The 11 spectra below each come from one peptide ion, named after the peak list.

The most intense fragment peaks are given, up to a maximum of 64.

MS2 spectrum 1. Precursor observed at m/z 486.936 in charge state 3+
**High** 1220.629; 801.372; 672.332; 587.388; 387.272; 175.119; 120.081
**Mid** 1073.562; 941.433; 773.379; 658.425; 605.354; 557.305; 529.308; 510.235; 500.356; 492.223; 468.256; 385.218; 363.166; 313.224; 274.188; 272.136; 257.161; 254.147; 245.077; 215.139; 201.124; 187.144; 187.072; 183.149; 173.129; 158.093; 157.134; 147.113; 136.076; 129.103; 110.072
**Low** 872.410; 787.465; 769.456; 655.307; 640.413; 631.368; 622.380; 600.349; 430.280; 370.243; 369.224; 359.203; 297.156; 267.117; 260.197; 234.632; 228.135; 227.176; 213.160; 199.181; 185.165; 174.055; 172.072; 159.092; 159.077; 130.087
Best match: RDLTADEASLIVR
Match confidence: 99%
Interpreted peaks:
mz,ion
158.09,y1-NH3
159.08,internal-AS
173.13,internal-SL-CO
175.12,y1
185.17,internal-IV-CO
187.07,internal-AD
187.14,internal-LT-CO
199.18,internal-LI-CO
201.12,internal-SL
213.16,internal-IV
215.14,internal-LT
227.18,internal-LI
234.63,b4-H2O++
245.08,internal-DE
257.16,y2-NH3
272.14,b2
274.19,y2
370.24,y3-NH3
385.22,b3
387.27,y3
468.26,b4-H2O
500.36,y4
529.31,a5
557.31,b5
587.39,y5
640.41,y6-H2O
655.31,b6-NH3
658.43,y6
672.33,b6
769.46,y7-H2O
773.38,a7
787.47,y7
801.37,b7
872.41,b8
941.43,b9-H2O

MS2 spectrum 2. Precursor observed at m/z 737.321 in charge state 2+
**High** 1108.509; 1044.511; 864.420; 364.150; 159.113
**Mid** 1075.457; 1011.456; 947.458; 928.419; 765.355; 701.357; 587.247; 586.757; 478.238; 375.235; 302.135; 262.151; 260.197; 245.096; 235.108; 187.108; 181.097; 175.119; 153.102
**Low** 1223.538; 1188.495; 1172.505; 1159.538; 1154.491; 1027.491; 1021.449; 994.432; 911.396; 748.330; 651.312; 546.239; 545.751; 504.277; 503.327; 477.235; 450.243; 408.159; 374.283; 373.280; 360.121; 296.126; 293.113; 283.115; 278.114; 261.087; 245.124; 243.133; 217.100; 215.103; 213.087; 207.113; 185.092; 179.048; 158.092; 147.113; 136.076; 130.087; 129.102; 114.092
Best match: SVDPM(+15.99)YNM(+15.99)ELSR
Match confidence: 99%
Interpreted peaks:
mz,ion
136.08,Y immonium
158.09,y1-NH3
159.11,a2
175.12,y1
187.11,b2
245.12,y2-NH3
262.15,y2
302.14,b3
360.12,internal-DPM(+15.99)
375.24,y3
408.16,internal-PM(+15.99)Y
504.28,y4
586.76,y9++
651.31,y5
701.36,y6-CH4SO
748.33,y6-NH3
765.36,y6
864.42,y7-CH4SO
911.40,y7-NH3
928.42,y7
1011.46,y8-CH4SO
1075.46,y8
1108.51,y9-CH4SO
1154.49,y9-H2O
1172.51,y9
1223.54,y10-CH4SO

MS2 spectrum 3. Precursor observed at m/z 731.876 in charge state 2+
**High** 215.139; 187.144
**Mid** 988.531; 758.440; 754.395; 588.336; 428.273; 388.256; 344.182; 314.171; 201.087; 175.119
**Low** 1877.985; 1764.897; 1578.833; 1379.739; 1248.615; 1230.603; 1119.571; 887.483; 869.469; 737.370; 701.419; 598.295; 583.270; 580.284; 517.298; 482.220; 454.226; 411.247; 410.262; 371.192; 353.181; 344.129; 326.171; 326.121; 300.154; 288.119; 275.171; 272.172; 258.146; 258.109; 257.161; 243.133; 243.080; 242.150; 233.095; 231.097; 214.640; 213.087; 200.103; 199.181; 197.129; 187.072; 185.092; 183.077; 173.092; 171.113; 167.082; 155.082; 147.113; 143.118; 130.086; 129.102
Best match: TLEMTEGIAELQK
Match confidence: 99%
Interpreted peaks:
mz,ion
129.10,y1-H2O
130.09,y1-NH3
143.12,internal-GI-CO
147.11,y1
171.11,internal-GI
173.09,internal-AE-CO
183.08,internal-AE-H2O
187.07,internal-EG
187.14,a2
197.13,b2-H2O
201.09,internal-AE
213.09,internal-TE-H2O
215.14,b2
231.10,internal-TE
233.10,internal-MT
242.15,internal-LQ
243.13,internal-LE
257.16,y2-H2O
258.15,y2-NH3
275.17,y2
288.12,internal-TEG
300.15,internal-EGI
314.17,internal-IAE
326.17,b3-H2O
344.18,b3
353.18,internal-ELQ-H2O
371.19,internal-ELQ
388.26,y3
517.30,y4
588.34,y5
701.42,y6
758.44,y7
869.47,y8-H2O
887.48,y8
988.53,y9
1119.57,y10
1230.60,y11-H2O
1248.62,y11

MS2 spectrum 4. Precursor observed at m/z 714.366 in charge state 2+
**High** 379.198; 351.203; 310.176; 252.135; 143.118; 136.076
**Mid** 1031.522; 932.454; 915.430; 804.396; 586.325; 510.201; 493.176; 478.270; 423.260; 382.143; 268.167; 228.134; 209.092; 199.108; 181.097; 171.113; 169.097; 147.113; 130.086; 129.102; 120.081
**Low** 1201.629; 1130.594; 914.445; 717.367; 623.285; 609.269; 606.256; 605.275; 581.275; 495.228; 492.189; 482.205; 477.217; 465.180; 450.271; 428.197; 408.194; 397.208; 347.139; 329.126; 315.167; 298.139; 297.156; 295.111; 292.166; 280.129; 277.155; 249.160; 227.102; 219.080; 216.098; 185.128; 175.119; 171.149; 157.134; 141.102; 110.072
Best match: EPAVVQSMYIYK
Match confidence: 98%
Interpreted peaks:
mz,ion
129.10,y1-H2O
130.09,y1-NH3
136.08,Y immonium
141.10,internal-PA-CO
143.12,internal-AV-CO
147.11,y1
169.10,internal-PA
171.11,internal-AV
199.11,a2
209.09,b2-H2O
216.10,internal-QS
219.08,internal-SM
227.10,b2
228.13,internal-VQ
249.16,internal-YI-CO
268.17,internal-PAV
277.16,internal-YI
280.13,b3-H2O
292.17,y2-H2O
295.11,internal-MY
297.16,internal-VQS-H2O
298.14,b3
310.18,y2
315.17,internal-VQS
329.13,internal-QSM-H2O
347.14,internal-QSM
379.20,b4-H2O
382.14,internal-SMY
397.21,b4
408.19,internal-MYI
423.26,y3
478.27,b5-H2O
495.23,internal-SMYI
510.20,internal-QSMY
586.33,y4
717.37,y5
804.40,y6
914.45,y7-H2O
915.43,y7-NH3
932.45,y7
1031.52,y8
1130.59,y9
1201.63,y10

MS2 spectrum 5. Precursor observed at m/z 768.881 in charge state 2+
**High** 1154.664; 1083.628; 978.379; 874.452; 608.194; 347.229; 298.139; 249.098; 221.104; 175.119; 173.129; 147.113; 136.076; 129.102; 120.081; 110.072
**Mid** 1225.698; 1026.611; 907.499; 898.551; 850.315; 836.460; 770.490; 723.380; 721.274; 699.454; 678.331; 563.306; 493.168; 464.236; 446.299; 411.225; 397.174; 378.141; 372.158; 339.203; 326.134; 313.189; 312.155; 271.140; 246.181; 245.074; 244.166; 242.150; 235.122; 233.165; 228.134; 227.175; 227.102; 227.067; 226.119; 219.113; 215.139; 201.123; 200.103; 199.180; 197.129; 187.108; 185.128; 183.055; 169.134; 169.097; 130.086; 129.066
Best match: (-17.03)-QHEDDLEQLVTVK
Match confidence: 99%
Interpreted peaks:
mz,ion
110.07,H immonium
129.10,y1-H2O
130.09,y1-NH3
147.11,y1
221.10,a2
246.18,y2
249.10,b2
347.23,y3
378.14,b3
446.30,y4
493.17,b4
608.19,b5
721.27,b6
850.32,b7
978.38,b8

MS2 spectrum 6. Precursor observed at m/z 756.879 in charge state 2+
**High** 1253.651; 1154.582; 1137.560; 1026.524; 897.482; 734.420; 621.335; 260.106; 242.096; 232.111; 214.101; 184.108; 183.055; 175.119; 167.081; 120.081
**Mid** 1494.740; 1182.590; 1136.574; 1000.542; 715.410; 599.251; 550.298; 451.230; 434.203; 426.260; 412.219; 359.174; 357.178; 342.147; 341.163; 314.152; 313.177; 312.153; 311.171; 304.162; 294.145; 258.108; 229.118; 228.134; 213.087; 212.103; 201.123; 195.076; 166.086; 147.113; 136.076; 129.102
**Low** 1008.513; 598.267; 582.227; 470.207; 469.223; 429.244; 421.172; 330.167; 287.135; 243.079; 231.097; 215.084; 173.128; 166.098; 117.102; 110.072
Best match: QMVQEYLAVFER
Match confidence: 99%
Interpreted peaks:
mz,ion
120.08,F immonium
136.08,Y immonium
175.12,y1
228.13,internal-VQ
232.11,a2
242.10,b2-H2O
243.08,b2-NH3
258.11,internal-QE
260.11,b2
287.14,y2-NH3
304.16,y2
341.16,b3-H2O
342.15,b3-NH3
357.18,internal-VQE
359.17,b3
421.17,internal-QEY
434.20,y3-NH3
451.23,y3
469.22,b4-H2O
470.21,b4-NH3
550.30,y4
598.27,b5-H2O
599.25,b5-NH3
621.34,y5
734.42,y6
897.48,y7
1008.51,y8-H2O
1026.52,y8
1136.57,y9-H2O
1137.56,y9-NH3
1154.58,y9
1253.65,y10

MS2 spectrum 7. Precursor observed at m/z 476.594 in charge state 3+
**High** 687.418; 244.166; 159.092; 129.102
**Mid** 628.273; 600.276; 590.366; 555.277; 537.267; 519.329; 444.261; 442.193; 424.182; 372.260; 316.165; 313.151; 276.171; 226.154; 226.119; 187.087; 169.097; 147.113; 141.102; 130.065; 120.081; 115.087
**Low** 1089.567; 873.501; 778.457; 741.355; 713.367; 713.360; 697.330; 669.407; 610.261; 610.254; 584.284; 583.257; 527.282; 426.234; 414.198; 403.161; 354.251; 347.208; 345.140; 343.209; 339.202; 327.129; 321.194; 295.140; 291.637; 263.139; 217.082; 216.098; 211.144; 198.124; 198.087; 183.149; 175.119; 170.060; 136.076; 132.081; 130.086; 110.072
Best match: IPQSEWPAFKPK
Match confidence: 99%
Interpreted peaks:
mz,ion
120.08,F immonium
129.10,y1-H2O
130.09,y1-NH3
141.10,internal-PA-CO
147.11,y1
159.09,W immonium
169.10,internal-PA
183.15,a2
198.09,internal-QS-H2O
198.12,internal-PQ-CO
211.14,b2
216.10,internal-QS
217.08,internal-SE
226.12,internal-PQ
226.15,y2-H2O
244.17,y2
276.17,internal-FK
295.14,internal-PQS-H2O
313.15,internal-PQS
316.17,internal-PAF
321.19,b3-H2O
327.13,internal-QSE-H2O
339.20,b3
345.14,internal-QSE
347.21,internal-AFK
354.25,y3-H2O
372.26,y3
403.16,internal-SEW
426.23,b4
442.19,internal-PQSE
444.26,internal-PAFK
519.33,y4
527.28,a5
537.27,b5-H2O
555.28,b5
590.37,y5
628.27,internal-PQSEW
687.42,y6
713.36,a6
741.36,b6
873.50,y7
1089.57,y9

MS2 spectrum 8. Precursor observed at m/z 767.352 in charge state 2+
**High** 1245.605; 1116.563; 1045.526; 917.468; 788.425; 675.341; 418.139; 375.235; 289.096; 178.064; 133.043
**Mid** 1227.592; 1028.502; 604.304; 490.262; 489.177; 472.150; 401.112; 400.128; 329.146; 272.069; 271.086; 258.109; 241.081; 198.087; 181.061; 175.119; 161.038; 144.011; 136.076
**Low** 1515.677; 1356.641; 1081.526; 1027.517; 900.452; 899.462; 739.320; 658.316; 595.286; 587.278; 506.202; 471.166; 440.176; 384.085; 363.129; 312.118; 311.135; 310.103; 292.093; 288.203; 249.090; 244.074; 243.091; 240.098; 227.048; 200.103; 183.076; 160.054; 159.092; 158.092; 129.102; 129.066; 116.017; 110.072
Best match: C(+57.02)QEAQEIANDSLR
Match confidence: 99%
Interpreted peaks:
mz,ion
133.04,a1
158.09,y1-NH3
175.12,y1
200.10,internal-AQ
240.10,internal-QE-H2O
258.11,internal-QE
271.09,b2-H2O
272.07,b2-NH3
288.20,y2
289.10,b2
311.14,internal-QEA-H2O
329.15,internal-QEA
375.24,y3
400.13,b3-H2O
401.11,b3-NH3
418.14,b3
471.17,b4-H2O
472.15,b4-NH3
489.18,b4
490.26,y4
587.28,y5-NH3
604.30,y5
658.32,y6-NH3
675.34,y6
788.43,y7
899.46,y8-H2O
917.47,y8
1027.52,y9-H2O
1028.50,y9-NH3
1045.53,y9
1116.56,y10
1227.59,y11-H2O
1245.61,y11
1356.64,y12-NH3

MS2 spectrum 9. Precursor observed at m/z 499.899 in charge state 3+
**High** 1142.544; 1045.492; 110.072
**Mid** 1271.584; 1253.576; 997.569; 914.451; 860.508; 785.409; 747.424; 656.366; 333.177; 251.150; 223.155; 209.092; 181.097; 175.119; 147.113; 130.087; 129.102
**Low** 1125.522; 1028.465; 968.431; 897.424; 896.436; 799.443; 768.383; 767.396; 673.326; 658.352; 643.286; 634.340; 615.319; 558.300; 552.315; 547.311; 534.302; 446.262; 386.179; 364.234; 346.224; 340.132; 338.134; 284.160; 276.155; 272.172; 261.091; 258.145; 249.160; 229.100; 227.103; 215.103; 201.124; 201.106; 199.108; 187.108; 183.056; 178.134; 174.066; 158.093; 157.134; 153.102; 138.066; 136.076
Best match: EPEPMEERPPMR
Match confidence: 99%
Interpreted peaks:
mz,ion
158.09,y1-NH3
175.12,y1
199.11,a2
201.11,internal-PM-CO
209.09,b2-H2O
227.10,b2
229.10,internal-PM
261.09,internal-ME
338.13,b3-H2O
643.29,internal-PMEER
656.37,y5
767.40,y6-H2O
768.38,y6-NH3
785.41,y6
896.44,y7-H2O
897.42,y7-NH3
914.45,y7
1028.47,y8-NH3
1045.49,y8
1125.52,y9-NH3
1142.54,y9
1253.58,y10-H2O
1271.58,y10

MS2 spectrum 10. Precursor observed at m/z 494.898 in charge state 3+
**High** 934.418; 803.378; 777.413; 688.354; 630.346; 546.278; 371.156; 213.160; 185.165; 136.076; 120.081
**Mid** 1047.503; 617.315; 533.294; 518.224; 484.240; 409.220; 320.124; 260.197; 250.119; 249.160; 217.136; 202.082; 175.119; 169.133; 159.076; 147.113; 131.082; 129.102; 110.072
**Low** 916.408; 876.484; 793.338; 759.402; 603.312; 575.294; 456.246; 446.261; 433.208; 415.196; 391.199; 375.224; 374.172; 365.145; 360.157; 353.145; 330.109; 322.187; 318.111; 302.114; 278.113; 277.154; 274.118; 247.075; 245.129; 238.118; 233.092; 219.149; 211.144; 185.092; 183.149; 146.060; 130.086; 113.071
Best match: ASNYLMDAAHSFR
Match confidence: 99%
Interpreted peaks:
mz,ion
110.07,H immonium
120.08,F immonium
131.08,a2
136.08,Y immonium
159.08,b2
175.12,y1
318.11,internal-MDA
322.19,y2
360.16,internal-LMD
365.15,internal-SNY
391.20,internal-NYL
409.22,y3
546.28,y4
617.32,y5
688.35,y6
803.38,y7
916.41,y8-H2O
934.42,y8
1047.50,y9

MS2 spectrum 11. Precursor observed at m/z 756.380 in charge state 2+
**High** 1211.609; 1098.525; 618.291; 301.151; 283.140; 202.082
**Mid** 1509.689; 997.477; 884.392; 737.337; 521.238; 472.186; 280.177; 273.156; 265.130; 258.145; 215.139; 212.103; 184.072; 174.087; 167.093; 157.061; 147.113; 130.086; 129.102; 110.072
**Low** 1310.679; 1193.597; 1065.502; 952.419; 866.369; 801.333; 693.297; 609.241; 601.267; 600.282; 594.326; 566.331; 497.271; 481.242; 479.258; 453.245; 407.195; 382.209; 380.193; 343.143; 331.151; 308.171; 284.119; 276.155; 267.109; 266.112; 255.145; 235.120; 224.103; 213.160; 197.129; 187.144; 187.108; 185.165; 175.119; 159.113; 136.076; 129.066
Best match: NSVLTLEHPNMEK
Match confidence: 99%
Interpreted peaks:
mz,ion
110.07,H immonium
129.10,y1-H2O
130.09,y1-NH3
147.11,y1
159.11,internal-SV-CO
174.09,a2
184.07,b2-H2O
185.17,internal-VL-CO
187.11,internal-SV
187.14,internal-LT-CO
197.13,internal-LT-H2O
202.08,b2
212.10,internal-PN
213.16,internal-VL
215.14,internal-LT
235.12,internal-HP
258.15,y2-H2O
267.11,internal-EH
273.16,a3
276.16,y2
283.14,b3-H2O
301.15,b3
343.14,internal-PNM
380.19,internal-LEH
407.20,y3
472.19,internal-PNME
481.24,internal-TLEH
497.27,b5-H2O
521.24,y4
600.28,y5-H2O
601.27,y5-NH3
618.29,y5
737.34,y6-H2O
884.39,y7
997.48,y8
1098.53,y9
1193.60,y10-H2O
1211.61,y10
1310.68,y11

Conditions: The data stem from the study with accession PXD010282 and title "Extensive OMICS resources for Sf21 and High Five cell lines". Species listed for the study: Spodoptera frugiperda and Trichoplusia ni. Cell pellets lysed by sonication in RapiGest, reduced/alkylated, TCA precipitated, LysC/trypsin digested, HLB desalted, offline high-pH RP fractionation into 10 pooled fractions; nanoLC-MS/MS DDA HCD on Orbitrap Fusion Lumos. Enzyme: trypsin. Fragment m/z values are singly charged equivalents where a charge could be assigned, and as recorded otherwise.